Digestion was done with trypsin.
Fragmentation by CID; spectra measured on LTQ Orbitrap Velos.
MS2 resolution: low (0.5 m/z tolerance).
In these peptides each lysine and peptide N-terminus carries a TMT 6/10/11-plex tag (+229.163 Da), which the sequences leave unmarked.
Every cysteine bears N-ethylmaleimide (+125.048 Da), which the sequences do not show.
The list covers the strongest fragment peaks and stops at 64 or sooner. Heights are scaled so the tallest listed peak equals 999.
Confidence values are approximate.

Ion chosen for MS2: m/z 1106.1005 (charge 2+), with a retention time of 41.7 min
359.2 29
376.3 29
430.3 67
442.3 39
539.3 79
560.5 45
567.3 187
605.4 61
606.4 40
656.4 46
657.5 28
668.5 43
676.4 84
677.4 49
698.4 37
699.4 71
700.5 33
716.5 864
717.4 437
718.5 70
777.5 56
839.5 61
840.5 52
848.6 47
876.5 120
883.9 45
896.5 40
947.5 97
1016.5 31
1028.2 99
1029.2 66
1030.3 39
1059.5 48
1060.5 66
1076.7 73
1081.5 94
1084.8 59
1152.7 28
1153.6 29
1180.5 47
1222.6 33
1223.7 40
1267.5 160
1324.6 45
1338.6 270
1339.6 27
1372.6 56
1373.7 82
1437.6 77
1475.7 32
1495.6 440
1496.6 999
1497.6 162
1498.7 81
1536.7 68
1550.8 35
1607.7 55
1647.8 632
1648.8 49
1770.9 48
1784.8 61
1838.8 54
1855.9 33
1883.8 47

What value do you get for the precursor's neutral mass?
(m/z − 1.00728) × 2 = 2210.186 Da.

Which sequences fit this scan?
VLYAYGYYTGDPSKR (confidence 0.99)

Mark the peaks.
ion	m/z
b2	442.3
b3	605.4
b4	676.4
b4 13C	677.4
y4-H2O	698.4
y4-NH3	699.4
y4-NH3 13C	700.5
y4	716.5
y4 13C	717.4
b5	839.5
y13-H2O++	876.5
b6	896.5
b7	1059.5
y8	1152.7
b8	1222.6
y10	1372.6
b11	1495.6

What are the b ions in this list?
b2, b3, b4, b5, b6, b7, b8 and b11.